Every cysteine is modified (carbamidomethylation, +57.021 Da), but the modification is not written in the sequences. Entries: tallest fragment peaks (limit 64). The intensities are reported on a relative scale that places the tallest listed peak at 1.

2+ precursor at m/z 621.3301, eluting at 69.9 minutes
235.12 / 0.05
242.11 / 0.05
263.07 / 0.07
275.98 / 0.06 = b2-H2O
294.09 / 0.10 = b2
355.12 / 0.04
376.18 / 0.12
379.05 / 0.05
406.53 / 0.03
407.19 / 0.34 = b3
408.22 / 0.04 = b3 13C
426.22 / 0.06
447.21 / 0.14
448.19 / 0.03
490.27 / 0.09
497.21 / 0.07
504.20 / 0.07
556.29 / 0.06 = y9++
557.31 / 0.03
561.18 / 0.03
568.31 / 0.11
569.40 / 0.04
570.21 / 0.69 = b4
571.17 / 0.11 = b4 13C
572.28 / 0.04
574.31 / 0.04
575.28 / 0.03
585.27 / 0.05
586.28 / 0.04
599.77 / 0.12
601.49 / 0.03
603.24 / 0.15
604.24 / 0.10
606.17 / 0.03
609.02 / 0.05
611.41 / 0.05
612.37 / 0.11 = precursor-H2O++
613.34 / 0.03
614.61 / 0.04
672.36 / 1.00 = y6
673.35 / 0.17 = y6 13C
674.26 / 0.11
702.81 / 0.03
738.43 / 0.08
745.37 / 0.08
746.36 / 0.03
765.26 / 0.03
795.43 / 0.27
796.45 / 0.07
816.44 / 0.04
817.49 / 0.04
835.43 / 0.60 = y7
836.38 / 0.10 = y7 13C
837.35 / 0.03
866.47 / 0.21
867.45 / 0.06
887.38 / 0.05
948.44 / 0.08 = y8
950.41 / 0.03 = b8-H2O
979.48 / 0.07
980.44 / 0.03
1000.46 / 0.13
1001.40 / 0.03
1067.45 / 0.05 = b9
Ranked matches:
* (+43.01)-SYLYPSTLVR [fairly high]
PTMs: carbamylation on the N-terminus
Molecular formula: C57H88N14O17
Calculated mass: 1240.6452 Da
Error: +0.4 ppm
Matched intensity: 52%
Cleavages seen: 5 of 9
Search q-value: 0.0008
From protein: Kinesin-like protein KIF11 (KIF11, P52732)
Taxon: Homo sapiens
Residues the ladder does not order: P5-V9

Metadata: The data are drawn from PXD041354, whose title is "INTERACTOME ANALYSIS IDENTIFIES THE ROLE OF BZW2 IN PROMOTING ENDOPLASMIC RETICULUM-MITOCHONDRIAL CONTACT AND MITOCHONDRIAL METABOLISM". Biological source: Homo sapiens. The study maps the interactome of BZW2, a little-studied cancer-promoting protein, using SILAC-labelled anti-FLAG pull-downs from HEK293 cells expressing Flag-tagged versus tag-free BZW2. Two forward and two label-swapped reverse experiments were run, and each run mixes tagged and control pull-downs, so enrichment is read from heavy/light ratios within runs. Experimental condition: strain: HEK293; material: cells; genotype: stable BZW2 expression; extract: anti-FLAG immunoprecipitation. Enzyme: trypsin. Acquired on Orbitrap Fusion with CID. Expect fragment mass errors of up to 0.5 m/z.